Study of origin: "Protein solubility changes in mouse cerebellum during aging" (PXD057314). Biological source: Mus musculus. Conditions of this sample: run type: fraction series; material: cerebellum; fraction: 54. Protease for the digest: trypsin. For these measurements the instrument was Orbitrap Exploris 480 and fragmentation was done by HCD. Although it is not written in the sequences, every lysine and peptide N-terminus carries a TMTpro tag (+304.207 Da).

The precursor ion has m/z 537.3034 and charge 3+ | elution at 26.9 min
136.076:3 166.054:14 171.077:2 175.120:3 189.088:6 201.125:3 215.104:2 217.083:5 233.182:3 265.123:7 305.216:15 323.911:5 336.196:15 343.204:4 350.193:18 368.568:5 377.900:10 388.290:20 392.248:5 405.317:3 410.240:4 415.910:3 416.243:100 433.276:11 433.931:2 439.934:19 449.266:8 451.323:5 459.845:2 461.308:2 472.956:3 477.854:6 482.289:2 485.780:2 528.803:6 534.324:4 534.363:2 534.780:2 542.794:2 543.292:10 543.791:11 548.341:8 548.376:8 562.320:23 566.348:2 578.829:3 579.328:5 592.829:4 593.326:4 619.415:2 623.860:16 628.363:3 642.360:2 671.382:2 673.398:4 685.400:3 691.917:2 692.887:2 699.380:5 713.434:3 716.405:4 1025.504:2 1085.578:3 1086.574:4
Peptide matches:
1. QEHKDVVM(+15.99) 99%
Chemical formula: C57[13C]14H118N14[15N]4O21S | Precursor error: +5.8 ppm | Share of listed intensity explained: 27% | Bond coverage: 7 of 7 | Protein: Glial fibrillary acidic protein (Gfap, P03995) | Location: 423-430 | Observed mass: 1608.888 Da
Fragment assignments:
562.320 b(2)+
350.193 b(3)++
623.860 b(5)++
305.216 cleaved tag
166.054 y(1)+
433.276 b(1)+
265.123 y(2)+
699.380 b(3)+
534.324 a(2)+
673.398 b(6)++
201.125 y(2)-CH4SO+
685.400 internal HKD
566.348 b(4)++
671.382 a(3)+